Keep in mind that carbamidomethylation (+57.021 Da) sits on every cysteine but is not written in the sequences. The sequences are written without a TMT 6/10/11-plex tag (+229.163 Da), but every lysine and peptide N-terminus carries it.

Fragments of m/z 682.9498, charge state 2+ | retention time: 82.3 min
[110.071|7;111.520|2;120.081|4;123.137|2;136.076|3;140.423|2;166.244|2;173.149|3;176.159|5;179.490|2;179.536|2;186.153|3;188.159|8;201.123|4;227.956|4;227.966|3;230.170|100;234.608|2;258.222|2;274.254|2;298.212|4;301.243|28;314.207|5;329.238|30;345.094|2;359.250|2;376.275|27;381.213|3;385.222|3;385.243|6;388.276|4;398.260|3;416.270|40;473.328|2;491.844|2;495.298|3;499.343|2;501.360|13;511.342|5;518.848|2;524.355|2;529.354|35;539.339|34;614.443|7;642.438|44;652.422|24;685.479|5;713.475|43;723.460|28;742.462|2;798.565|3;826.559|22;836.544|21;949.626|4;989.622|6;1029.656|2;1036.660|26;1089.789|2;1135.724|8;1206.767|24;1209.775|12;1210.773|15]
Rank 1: VSLLALYK
Conf.: 0.99
PTMs: only the fixed ones | Mass error: +0.4 ppm | Bond coverage: 7 of 7 | Protein's organism: Drosophila melanogaster | Stretches of unproven order: none
Ions assigned: y1 = 376.275 | y2 = 539.339 | y3 = 652.422 | y4 = 723.460 | y5 = 836.544 | y6 = 949.626 | y7 = 1036.660 | b1 = 329.238 | b2 = 416.270 | b3 = 529.354 | b4 = 642.438 | b5 = 713.475 | b6 = 826.559 | b7 = 989.622 | y1-NH3 = 359.250 | b2-H2O = 398.260 | b3-H2O = 511.342 | a1 = 301.243 | a2 = 388.276 | a3 = 501.360 | a4 = 614.443 | a5 = 685.479 | a6 = 798.565 | internal SL = 201.123 | internal LLA = 298.212 | internal SLL = 314.207 | internal SLLA = 385.243 | imm(Y) = 136.076 | whole tag = 230.170

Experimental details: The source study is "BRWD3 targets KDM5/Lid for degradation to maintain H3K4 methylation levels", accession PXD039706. This one is from Drosophila melanogaster. The study asks how the Cul4-DDB1 substrate receptor BRWD3 controls H3K4 methylation in Drosophila. Anti-HA immunoprecipitates from embryos expressing BRWD3-HA and from Oregon-R control embryos (three biological replicates each) were TMT-labelled, pooled and analysed together to find BRWD3 interactors. Recorded for this sample: material: embryos; time: 18-24 h after egg laying; extract: anti-HA immunoprecipitation; mixed conditions: BRWD3-HA IP and Oregon-R control IP, 3 replicates each. Protease used: trypsin. Peptides were fragmented with HCD and the spectra were recorded on Orbitrap Fusion.